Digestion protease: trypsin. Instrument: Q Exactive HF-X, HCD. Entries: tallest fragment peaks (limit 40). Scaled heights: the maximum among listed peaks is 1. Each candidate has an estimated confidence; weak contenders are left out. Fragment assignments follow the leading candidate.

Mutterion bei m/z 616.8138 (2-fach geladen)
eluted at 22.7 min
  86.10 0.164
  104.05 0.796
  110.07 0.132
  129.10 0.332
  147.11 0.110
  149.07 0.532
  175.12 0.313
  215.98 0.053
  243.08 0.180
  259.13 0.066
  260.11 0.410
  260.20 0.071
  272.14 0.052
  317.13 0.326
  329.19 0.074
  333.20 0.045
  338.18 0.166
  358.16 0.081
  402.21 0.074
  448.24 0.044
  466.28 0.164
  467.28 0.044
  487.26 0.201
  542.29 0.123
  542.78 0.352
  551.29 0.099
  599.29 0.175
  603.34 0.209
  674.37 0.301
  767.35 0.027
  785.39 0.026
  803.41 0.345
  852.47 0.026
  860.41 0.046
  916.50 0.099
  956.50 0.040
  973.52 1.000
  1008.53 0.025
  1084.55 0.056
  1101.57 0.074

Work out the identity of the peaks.
86.10 imm. L/I; 104.05 imm. M; 110.07 imm. H; 175.12 y1+; 243.08 b2-NH3+; 260.11 b2+; 317.13 b3+; 338.18 y2+; 402.21 y6++; 466.28 y3+; 487.26 y8++; 542.29 y9-H2O++; 542.78 y9-NH3++; 551.29 y9++; 603.34 y4+; 674.37 y5+; 767.35 b7+; 803.41 y6+; 916.50 y7+; 956.50 y8-NH3+; 973.52 y8+; 1084.55 y9-NH3+; 1101.57 y9+

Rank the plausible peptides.
MQGLEAHKYR, probability 99%

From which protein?
Tricarboxylate transport protein, mitochondrial (Slc25a1, Q8JZU2), residues 248 to 257.

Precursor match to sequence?
Using the theoretical m/z of 616.8139, one obtains an error of -0.1 ppm.

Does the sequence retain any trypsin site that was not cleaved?
1, after K8.